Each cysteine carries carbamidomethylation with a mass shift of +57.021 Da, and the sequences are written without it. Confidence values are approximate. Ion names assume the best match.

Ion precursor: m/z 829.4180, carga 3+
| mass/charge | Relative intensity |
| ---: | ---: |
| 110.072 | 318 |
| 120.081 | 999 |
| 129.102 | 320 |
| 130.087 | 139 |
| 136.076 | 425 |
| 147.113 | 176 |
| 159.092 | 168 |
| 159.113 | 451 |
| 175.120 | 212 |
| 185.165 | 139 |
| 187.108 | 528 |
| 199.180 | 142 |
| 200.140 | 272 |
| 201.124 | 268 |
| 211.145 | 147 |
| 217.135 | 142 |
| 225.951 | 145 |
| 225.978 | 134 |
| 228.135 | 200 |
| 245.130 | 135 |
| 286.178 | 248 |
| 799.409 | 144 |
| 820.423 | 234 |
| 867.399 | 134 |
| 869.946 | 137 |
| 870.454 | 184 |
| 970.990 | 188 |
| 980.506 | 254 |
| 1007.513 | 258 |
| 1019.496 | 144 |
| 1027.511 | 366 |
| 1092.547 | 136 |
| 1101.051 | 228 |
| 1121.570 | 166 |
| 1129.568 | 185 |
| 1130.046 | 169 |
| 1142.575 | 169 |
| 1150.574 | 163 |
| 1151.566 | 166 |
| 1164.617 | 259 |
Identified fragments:
* 147.113 = y_1
* 1164.617 = y_10
* 869.946 = y_15^2
* 1027.511 = y_18^2
* 1101.051 = y_19^2
* 1150.574 = y_20^2
* 187.108 = b_2
* 286.178 = b_3
* 129.102 = y_1-H2O
* 130.087 = y_1-NH3
* 1092.547 = y_19-NH3^2
* 159.113 = a_2
* 200.140 = int NI-CO
* 201.124 = int LS
* 228.135 = int NI
* 110.072 = imm. H
* 120.081 = imm. F
* 870.454 = y_15^2 13C
Ranking:
1. SVVFNSNAFENIFTHVGELSFK [0.90]
Formula: C115H168N28O34; Explained intensity: 57%; Cleavages seen: 6 of 21; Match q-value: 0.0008; Precursor neutral mass: 2485.232 Da; Peptide ends: one end was not made by the enzyme

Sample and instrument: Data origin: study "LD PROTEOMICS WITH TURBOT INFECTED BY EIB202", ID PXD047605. The sample was prepared from Scophthalmus maximus. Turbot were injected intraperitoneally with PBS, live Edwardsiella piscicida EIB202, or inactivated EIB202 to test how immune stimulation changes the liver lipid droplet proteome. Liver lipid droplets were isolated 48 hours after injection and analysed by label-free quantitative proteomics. Experimental condition: material: liver lipid droplets; time: 48 hours post-injection; treatment: PBS injection (control). Proteins were cut into peptides with trypsin. The mass spectrometer used was Q Exactive HF, with HCD as the fragmentation method.